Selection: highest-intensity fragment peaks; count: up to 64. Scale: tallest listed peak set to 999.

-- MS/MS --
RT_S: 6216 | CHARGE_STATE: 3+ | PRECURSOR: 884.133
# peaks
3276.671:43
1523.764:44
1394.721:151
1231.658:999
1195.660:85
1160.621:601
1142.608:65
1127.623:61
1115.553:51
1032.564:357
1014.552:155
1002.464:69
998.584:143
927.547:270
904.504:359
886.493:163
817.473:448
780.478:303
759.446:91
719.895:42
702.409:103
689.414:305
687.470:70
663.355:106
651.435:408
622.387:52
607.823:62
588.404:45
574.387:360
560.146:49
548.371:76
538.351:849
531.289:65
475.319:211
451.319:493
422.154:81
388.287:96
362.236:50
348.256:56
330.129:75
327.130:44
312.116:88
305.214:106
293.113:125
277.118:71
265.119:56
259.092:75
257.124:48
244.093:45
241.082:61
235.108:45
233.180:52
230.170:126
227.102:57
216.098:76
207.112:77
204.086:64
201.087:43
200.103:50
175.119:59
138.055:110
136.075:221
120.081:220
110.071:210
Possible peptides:
1. [TMTpro]-GIVDQSQQAYQ[Deamidated]EAFEISK[TMTpro] 90%
2. [TMTpro]-GIVDQSQQAYQEAFEISK[TMTpro] via the M+1 peak 10%
Mods: a TMTpro tag on the N-terminus, deamidation on Q11 and a TMTpro tag on K18 | Molecular formula: C105[13C]14H186N24[15N]4O39 | Monoisotopic mass: 2649.3783 Da | Matched intensity: 82% | From protein: 14-3-3 protein zeta/delta (Ywhaz, P63102) | Measured neutral mass: 2649.377 Da | Residues whose order the peaks leave open: none
Peak assignments for the leading candidate: 451.32 y(1) +K[TMTpro], 538.35 y(2) +S, 651.44 y(3) +I, 780.48 y(4) +E, 927.55 y(5) +F, 998.58 y(6) +A, 1127.62 y(7) +E, 362.24 b(1) +[TMTpro]-G, 475.32 b(2) +I, 574.39 b(3) +V, 689.41 b(4) +D, 817.47 b(5) +Q, 904.50 b(6) +S, 1032.56 b(7) +Q, 1160.62 b(8) +Q, 1231.66 b(9) +A, 1394.72 b(10) +Y, 1523.76 b(11) +Q[Deamidated], 886.49 b(6)-H2O, 1014.55 b(7)-H2O, 1142.61 b(8)-H2O, 200.10 internal QA, 201.09 internal EA, 207.11 internal AY-CO, 216.10 internal QS, 235.11 internal AY, 241.08 internal Q[Deamidated]E-H2O, 244.09 internal DQ, 257.12 internal QQ, 259.09 internal Q[Deamidated]E, 265.12 internal YQ[Deamidated]-CO, 277.12 internal FE, 293.11 internal YQ[Deamidated], 312.12 internal Q[Deamidated]EA-H2O, 330.13 internal Q[Deamidated]EA, 422.15 internal YQ[Deamidated]E, 120.08 Imm-F, 136.08 Imm-Y, 305.21 whole tag

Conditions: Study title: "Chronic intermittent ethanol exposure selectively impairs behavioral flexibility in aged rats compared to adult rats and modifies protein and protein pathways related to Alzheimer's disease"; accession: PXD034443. Species: Rattus norvegicus. Sample details: material: hippocampus; time: aged (70 weeks old at start); extract: phosphopeptide enrichment; tmt mix: ethanol gavage and water gavage rats; fraction: 11. Protein cleavage by trypsin. The instrument was Q Exactive HF.